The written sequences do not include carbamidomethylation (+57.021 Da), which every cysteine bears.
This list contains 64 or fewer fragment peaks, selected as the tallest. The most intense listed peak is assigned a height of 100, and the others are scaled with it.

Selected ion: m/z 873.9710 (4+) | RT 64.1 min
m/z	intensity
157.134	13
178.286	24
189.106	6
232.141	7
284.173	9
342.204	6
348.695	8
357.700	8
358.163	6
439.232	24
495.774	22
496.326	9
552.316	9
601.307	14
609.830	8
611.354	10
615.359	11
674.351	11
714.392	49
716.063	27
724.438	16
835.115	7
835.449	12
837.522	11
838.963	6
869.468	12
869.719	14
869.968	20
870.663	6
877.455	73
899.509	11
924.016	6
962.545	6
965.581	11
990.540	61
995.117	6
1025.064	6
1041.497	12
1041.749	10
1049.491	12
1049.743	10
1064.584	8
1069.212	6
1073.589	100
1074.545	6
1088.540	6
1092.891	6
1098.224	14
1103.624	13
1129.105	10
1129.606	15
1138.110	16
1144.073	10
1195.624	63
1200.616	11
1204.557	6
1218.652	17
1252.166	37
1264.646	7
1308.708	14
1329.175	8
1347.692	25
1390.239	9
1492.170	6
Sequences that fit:
#1 RGTGQTLYILDEPTTGLHFADIQQLLDVLHK, probability 0.99
Mods: none
Calculated mass: 3491.8413 Da
Error: +3.9 ppm
Bonds covered: 18 of 30
From protein: UvrABC system protein A (uvrA, Q8X5U9)
Location: 847-877
Precursor neutral mass: 3491.855 Da
Order not shown by the fragments: R1-T6, G16-L17, H18-D21, V28-L29, H30-K31
Matched peaks:
- y2, 284.173
- internal ILD, 342.204
- b7-H2O 2+, 348.695
- b7 2+, 357.700
- internal LDE, 358.163
- b8 2+, 439.232
- b9 2+, 495.774
- y4, 496.326
- b10 2+, 552.316
- b6, 601.307
- b11 2+, 609.830
- y5, 611.354
- b12 2+, 674.351
- b7, 714.392
- y19 3+, 716.063
- y6, 724.438
- y22 3+, 835.115
- y22 3+ 13C, 835.449
- y7, 837.522
- y14 2+, 838.963
- precursor-H2O 4+, 869.468
- precursor-NH3 4+, 869.719
- precursor-NH3 4+ 13C, 869.968
- b8, 877.455
- y16 2+, 924.016
- a9, 962.545
- y8, 965.581
- b9, 990.540
- y18 2+, 1025.064
- y19-H2O 2+, 1064.584
- y19 2+, 1073.589
- b10, 1103.624
- y20-H2O 2+, 1129.105
- y20-NH3 2+, 1129.606
- y20 2+, 1138.110
- b21 2+, 1144.073
- y21 2+, 1195.624
- b22 2+, 1200.616
- b11, 1218.652
- y22 2+, 1252.166
- b23 2+, 1264.646
- y23 2+, 1308.708
- b12, 1347.692
- y24 2+, 1390.239

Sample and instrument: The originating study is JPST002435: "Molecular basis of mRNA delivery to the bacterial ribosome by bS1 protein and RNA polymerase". The origin of the sample is Escherichia coli. Sample details: fraction: peptide SEC fraction 5. Protein digestion was performed with trypsin. Instrument: Orbitrap Fusion Lumos; fragmentation: HCD.